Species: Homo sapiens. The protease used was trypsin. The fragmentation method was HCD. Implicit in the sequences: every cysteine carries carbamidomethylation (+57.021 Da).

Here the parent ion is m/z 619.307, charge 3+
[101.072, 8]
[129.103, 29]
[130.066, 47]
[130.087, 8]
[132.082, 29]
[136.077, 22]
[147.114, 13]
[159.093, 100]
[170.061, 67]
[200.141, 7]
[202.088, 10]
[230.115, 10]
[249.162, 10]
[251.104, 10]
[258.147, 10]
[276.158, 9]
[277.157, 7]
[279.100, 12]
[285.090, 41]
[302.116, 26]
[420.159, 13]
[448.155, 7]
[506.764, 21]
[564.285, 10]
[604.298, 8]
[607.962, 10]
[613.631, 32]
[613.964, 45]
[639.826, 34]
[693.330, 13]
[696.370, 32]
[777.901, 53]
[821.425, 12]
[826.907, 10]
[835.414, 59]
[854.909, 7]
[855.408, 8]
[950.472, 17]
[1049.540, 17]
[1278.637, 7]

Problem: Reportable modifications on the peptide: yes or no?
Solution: No, none to report.

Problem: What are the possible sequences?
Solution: WDYLTQVEKECKEK
ID confidence: very high

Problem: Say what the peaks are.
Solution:
  101.07 immonium Q
  129.10 y1-H2O
  130.09 y1-NH3
  136.08 immonium Y
  147.11 y1
  159.09 immonium W
  230.12 internal TQ
  249.16 internal YL-CO
  251.10 internal DY-CO
  258.15 y2-H2O
  276.16 y2
  277.16 internal YL
  279.10 internal DY
  302.12 b2
  564.29 y4
  613.63 prec-NH3^3
  613.96 prec-NH3^3 M+1
  639.83 y10^2
  693.33 y5
  696.37 y11^2
  777.90 y12^2
  821.43 y6
  826.91 y13-NH3^2
  835.41 y13^2
  855.41 b13^2
  950.47 y7
  1049.54 y8
  1278.64 y10

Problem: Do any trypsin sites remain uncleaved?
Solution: The chain stayed uncut after K9 and K12, which makes 2.

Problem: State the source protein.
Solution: Calcyclin-binding protein (CACYBP, Q9HB71), residues 163 to 176.

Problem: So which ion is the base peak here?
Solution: m/z 159.093 is labelled immonium W, which refers to the immonium ion of tryptophan.

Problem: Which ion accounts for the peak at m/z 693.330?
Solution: m/z 693.330 represents y5, namely the last 5 residues (ECKEK), charge 1+.